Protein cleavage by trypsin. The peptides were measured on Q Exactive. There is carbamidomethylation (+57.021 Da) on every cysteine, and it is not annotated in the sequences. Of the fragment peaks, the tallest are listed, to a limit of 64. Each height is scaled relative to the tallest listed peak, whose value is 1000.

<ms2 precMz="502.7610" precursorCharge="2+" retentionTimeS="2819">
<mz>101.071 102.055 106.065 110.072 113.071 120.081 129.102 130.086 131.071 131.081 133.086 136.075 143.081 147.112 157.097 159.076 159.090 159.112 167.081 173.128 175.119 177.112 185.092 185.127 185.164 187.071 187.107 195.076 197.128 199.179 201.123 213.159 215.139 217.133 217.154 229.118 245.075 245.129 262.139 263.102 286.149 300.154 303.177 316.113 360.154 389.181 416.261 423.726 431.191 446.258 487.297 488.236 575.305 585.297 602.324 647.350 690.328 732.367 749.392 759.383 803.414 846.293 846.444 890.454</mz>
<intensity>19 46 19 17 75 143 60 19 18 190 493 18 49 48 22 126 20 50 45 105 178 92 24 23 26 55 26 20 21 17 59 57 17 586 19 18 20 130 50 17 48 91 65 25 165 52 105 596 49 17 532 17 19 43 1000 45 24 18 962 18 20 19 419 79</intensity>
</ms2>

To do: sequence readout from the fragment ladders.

The neutral mass of the precursor (m/z 502.7610, 2+) is 1003.507 Da.

y series, read from the C-terminus, starting from water plus a proton (19.018):
y1 175.119: +156.101 = R
y2 303.177: +128.058 = Q
y3 416.261: +113.084 = L/I
y4 487.297: +71.036 = A
y5 602.324: +115.027 = D
y6 749.392: +147.068 = F
y7 846.444: +97.052 = P
Intact peptide (MH+) less the final y ion: 158.07 = a gap consistent with A + S, or G + T

Reading, N- to C-terminus: <gap 158.07>PFDALQR (unresolved stretches are given as masses). Any L could be I.

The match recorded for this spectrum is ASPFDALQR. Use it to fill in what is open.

158.07 Da is AS, whose residues add up to 158.069.
The peptide's calculated mass is 1003.509 Da.

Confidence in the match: very strong
What each peak is: 175.12 (y1 +R); 303.18 (y2 +Q); 416.26 (y3 +L); 487.30 (y4 +A); 602.32 (y5 +D); 749.39 (y6 +F); 846.44 (y7 +P); 423.73 (y7^2+); 159.08 (b2 +AS); 286.15 (y2-17); 585.30 (y5-17); 732.37 (y6-17); 131.08 (a2); 157.10 (int SP-28); 167.08 (int SP-18); 185.09 (int SP); 185.13 (int AL); 187.07 (int DA); 217.13 (int PF-28); 245.13 (int PF); 263.10 (int FD); 300.15 (int DAL); 360.15 (int PFD); 431.19 (int PFDA); 101.07 (imm. Q); 120.08 (imm. F)